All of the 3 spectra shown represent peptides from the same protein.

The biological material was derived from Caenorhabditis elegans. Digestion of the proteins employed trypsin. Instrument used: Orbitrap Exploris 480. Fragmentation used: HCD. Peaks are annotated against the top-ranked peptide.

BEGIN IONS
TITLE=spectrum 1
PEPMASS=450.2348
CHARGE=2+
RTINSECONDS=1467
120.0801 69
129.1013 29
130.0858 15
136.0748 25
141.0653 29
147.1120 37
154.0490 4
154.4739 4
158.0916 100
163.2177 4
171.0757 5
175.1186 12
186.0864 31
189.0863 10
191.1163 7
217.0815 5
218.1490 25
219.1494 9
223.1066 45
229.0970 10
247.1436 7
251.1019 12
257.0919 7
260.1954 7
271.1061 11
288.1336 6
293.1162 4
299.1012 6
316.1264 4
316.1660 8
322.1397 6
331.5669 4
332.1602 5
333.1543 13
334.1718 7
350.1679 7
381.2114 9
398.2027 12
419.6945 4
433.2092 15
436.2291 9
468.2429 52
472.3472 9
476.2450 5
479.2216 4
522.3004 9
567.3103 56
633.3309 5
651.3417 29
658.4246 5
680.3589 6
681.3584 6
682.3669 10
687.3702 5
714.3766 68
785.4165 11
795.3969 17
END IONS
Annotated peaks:
147.1120	y1+
218.1490	y2+
381.2114	y3+
468.2429	y4+
567.3103	y5+
714.3766	y6+
785.4165	y7+
186.0864	b2+
333.1543	b3+
129.1013	y1-H2O+
130.0858	y1-NH3+
316.1264	b3-NH3+
158.0916	a2+
219.1494	internal FV-CO
223.1066	internal SY-CO
247.1436	internal FV
251.1019	internal SY
316.1660	internal FVS-H2O
322.1397	internal SYA
332.1602	internal VSY-H2O
334.1718	internal FVS
350.1679	internal VSY
120.0801	imm. F
136.0748	imm. Y
Possible sequences:
1. NAFVSYAK [99%]

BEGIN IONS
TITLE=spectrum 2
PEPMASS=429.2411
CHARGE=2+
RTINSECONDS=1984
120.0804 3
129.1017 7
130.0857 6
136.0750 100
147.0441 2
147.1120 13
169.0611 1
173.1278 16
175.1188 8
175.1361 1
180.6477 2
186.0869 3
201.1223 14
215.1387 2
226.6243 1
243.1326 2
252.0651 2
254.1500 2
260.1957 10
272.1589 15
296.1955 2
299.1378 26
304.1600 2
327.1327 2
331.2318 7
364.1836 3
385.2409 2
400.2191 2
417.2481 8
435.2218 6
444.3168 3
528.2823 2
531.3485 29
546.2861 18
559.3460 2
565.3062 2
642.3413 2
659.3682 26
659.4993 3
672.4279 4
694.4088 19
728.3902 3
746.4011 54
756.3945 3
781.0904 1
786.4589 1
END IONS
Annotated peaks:
147.1120	y1+
260.1957	y2+
331.2318	y3+
444.3168	y4+
531.3485	y5+
694.4088	y6+
327.1327	b2+
129.1017	y1-H2O+
130.0857	y1-NH3+
299.1378	a2+
173.1278	internal SL-CO
201.1223	internal SL
254.1500	internal SLA-H2O
272.1589	internal SLA
364.1836	internal YSL
385.2409	internal SLAI
435.2218	internal YSLA
136.0750	imm. Y
Possible sequences:
1. YYSLAIK [99%]

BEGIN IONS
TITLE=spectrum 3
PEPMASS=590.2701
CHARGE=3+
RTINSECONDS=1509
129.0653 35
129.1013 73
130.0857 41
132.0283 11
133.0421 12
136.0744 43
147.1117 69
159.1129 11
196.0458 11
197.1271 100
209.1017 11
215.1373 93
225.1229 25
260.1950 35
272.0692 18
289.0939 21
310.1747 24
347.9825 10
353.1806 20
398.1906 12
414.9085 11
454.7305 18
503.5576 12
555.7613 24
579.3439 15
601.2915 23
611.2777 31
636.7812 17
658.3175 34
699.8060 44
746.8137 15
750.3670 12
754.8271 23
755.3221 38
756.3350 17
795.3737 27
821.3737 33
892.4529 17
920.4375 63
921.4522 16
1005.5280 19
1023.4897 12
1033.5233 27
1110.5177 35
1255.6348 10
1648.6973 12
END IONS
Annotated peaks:
147.1117	y1+
310.1747	y2+
658.3175	y5+
795.3737	y6+
398.1906	y6++
454.7305	y7++
1023.4897	y8+
1110.5177	y9+
555.7613	y9++
699.8060	y11++
129.1013	y1-H2O+
130.0857	y1-NH3+
611.2777	y10-NH3++
754.8271	y12-H2O++
755.3221	y12-NH3++
225.1229	b2-H2O+
353.1806	b3-H2O+
215.1373	a2+
289.0939	internal QC[Carbamidomethyl]
133.0421	imm. C(cam)
136.0744	imm. Y
Possible sequences:
1. EIQC[Carbamidomethyl]QSDIHNSFYK [99%]

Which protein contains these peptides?
E3 ubiquitin-protein ligase bre-1 (rfp-1, P34537).

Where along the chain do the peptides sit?
NAFVSYAK (147-154), YYSLAIK (370-376), EIQCQSDIHNSFYK (416-429).

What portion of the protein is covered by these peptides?
Coverage = 29/837 residues = 3%.